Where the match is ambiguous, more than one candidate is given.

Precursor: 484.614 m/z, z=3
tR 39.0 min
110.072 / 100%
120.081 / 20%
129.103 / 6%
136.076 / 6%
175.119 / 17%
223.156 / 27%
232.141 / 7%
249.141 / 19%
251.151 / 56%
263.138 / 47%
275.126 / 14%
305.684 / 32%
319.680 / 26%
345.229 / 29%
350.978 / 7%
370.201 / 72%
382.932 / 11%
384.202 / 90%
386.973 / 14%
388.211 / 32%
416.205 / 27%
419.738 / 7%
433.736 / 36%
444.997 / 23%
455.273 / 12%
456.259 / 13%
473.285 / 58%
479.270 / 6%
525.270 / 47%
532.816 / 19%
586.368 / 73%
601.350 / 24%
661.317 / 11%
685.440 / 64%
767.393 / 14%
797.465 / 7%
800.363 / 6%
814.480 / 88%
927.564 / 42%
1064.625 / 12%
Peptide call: HLHHLEVLQLGR (99%)
Molecular formula: C65H106N22O16
Calculated mass: 1450.8157 Da
Backbone bonds with an ion: 10 of 11
Protein: Leucine-rich repeat-containing protein 4 (LRRC4, Q9HBW1)
Location: 97-108
Taxon: Homo sapiens
Precursor neutral mass: 1450.820 Da
Order taken from the database: H1-L2
What each peak is:
110.072 / 100% immonium H
120.081 / 20% none
129.103 / 6% none
136.076 / 6% none
175.119 / 17% y1
223.156 / 27% a2
232.141 / 7% y2
249.141 / 19% none
251.151 / 56% b2
263.138 / 47% b4^2
275.126 / 14% internal-HH
305.684 / 32% none
319.680 / 26% b5^2
345.229 / 29% y3
350.978 / 7% none
370.201 / 72% b3-18
382.932 / 11% none
384.202 / 90% b6^2
386.973 / 14% none
388.211 / 32% b3
416.205 / 27% none
419.738 / 7% none
433.736 / 36% b7^2
444.997 / 23% none
455.273 / 12% y4-18
456.259 / 13% y4-17
473.285 / 58% y4
479.270 / 6% none
525.270 / 47% b4
532.816 / 19% y9^2
586.368 / 73% y5
601.350 / 24% y10^2
661.317 / 11% none
685.440 / 64% y6
767.393 / 14% b6
797.465 / 7% none
800.363 / 6% none
814.480 / 88% y7
927.564 / 42% y8
1064.625 / 12% y9

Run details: Sample source (organism): Homo sapiens. Digested with trypsin. Dissociation method: HCD.